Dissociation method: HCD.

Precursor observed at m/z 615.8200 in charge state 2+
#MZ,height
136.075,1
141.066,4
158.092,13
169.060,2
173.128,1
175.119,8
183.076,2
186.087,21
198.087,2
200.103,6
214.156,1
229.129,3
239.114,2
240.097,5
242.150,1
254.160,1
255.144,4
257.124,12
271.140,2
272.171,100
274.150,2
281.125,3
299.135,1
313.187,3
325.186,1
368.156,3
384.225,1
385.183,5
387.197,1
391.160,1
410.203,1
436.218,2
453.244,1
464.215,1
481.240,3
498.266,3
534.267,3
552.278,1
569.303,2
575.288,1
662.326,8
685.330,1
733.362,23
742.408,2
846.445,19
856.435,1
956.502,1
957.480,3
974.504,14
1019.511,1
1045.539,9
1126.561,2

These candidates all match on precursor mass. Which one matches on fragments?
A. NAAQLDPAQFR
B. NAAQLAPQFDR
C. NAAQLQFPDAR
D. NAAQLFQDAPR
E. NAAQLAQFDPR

Pick E, NAAQLAQFDPR.

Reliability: 90%
Assigned peaks: 158.092 -> a2+; 169.060 -> b2-NH3+; 175.119 -> y1+; 186.087 -> b2+; 200.103 -> int. AQ; 214.156 -> int. QL-CO; 229.129 -> a3+; 239.114 -> b3-H2O+; 240.097 -> b3-NH3+; 242.150 -> int. QL; 254.160 -> y2-H2O+; 255.144 -> y2-NH3+; 257.124 -> b3+; 271.140 -> int. AAQ; 272.171 -> y2+; 313.187 -> int. AQL; 368.156 -> b4-NH3+; 384.225 -> int. AAQL; 385.183 -> b4+; 387.197 -> y3+; 391.160 -> int. QFD; 481.240 -> b5-NH3+; 498.266 -> b5+; 534.267 -> y4+; 552.278 -> b6-NH3+; 569.303 -> b6+; 662.326 -> y5+; 733.362 -> y6+; 846.445 -> y7+; 956.502 -> y8-H2O+; 957.480 -> y8-NH3+; 974.504 -> y8+; 1045.539 -> y9+